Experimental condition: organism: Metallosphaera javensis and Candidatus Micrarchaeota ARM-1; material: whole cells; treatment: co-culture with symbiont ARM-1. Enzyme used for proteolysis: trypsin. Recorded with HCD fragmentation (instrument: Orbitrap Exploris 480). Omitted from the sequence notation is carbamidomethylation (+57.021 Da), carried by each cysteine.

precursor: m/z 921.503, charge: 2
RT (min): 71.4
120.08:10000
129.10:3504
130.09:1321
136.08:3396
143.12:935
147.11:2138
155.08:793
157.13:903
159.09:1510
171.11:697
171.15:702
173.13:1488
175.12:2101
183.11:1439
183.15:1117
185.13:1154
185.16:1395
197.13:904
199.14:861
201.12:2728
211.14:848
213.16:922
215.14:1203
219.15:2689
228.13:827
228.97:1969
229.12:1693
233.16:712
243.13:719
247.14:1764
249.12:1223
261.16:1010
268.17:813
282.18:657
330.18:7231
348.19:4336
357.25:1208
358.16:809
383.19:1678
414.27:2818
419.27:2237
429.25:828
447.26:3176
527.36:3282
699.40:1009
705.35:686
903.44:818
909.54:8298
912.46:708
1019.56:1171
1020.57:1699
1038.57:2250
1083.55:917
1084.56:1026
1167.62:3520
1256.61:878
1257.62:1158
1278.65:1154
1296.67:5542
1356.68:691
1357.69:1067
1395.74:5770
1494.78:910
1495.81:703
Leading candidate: VTFVVEEEPLGDLGPLK
Conf.: secure, 99%
Alternatives: -
Intensity explained: 75%
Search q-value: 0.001
Peak labels:
120.08:10000 imm. F
129.10:3504 y1-H2O
130.09:1321 y1-NH3
136.08:3396 ?
143.12:935 int. LG-CO
147.11:2138 y1
155.08:793 int. GP
157.13:903 ?
159.09:1510 ?
171.11:697 int. LG
171.15:702 int. VV-CO
173.13:1488 a2
175.12:2101 ?
183.11:1439 b2-H2O
183.15:1117 int. PL-CO
185.13:1154 ?
185.16:1395 ?
197.13:904 ?
199.14:861 int. VV
201.12:2728 b2
211.14:848 int. PL
213.16:922 ?
215.14:1203 ?
219.15:2689 int. FV-CO
228.13:827 ?
228.97:1969 ?
229.12:1693 int. VE
233.16:712 ?
243.13:719 ?
247.14:1764 int. FV
249.12:1223 int. TF
261.16:1010 ?
268.17:813 int. PLG
282.18:657 ?
330.18:7231 b3-H2O
348.19:4336 b3
357.25:1208 y3
358.16:809 int. VEE
383.19:1678 int. PLGD
414.27:2818 y4
419.27:2237 a4
429.25:828 b4-H2O
447.26:3176 b4
527.36:3282 y5
699.40:1009 y7
705.35:686 ?
903.44:818 ?
909.54:8298 y9
912.46:708 ?
1019.56:1171 ?
1020.57:1699 y10-H2O
1038.57:2250 y10
1083.55:917 ?
1084.56:1026 ?
1167.62:3520 y11
1256.61:878 ?
1257.62:1158 ?
1278.65:1154 ?
1296.67:5542 y12
1356.68:691 ?
1357.69:1067 ?
1395.74:5770 y13
1494.78:910 ?
1495.81:703 ?